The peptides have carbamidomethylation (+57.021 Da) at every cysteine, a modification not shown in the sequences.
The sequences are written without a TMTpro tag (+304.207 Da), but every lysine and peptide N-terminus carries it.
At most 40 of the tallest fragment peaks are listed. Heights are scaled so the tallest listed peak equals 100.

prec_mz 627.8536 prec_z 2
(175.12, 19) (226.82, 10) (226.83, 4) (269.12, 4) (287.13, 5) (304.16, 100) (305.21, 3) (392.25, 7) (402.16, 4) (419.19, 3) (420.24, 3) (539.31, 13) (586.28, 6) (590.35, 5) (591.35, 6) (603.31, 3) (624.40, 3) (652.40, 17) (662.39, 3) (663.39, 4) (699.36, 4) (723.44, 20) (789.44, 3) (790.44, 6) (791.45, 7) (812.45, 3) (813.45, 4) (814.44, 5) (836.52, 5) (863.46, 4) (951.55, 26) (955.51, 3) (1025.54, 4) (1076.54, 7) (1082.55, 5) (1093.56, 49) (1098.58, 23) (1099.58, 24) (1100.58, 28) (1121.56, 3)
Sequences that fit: {"SFIALDER": "99%"}
Modifications: only the fixed ones
Precursor mass error: -1.1 ppm
Explained intensity: 53%
Bonds covered: 7 of 7
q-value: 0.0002
Peaks accounted for: 175.12: y1, 304.16: y2, 419.19: y3, 603.31: y5, 863.46: y7, 392.25: b1, 539.31: b2, 652.40: b3, 723.44: b4, 836.52: b5, 951.55: b6, 287.13: y2-17, 402.16: y3-17, 586.28: y5-17, 699.36: y6-17, 624.40: a3, 305.21: intact tag

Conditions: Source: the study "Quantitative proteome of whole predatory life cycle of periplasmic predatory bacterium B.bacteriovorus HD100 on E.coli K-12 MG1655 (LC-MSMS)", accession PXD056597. Source species: Bdellovibrio bacteriovorus HD100. Sample details: strain: HD100 and K-12 MG1655; material: cell pellet; genotype: wild type; medium: Ca/HEPES buffer. The digestion used trypsin. Acquisition instrument: Orbitrap Fusion Lumos.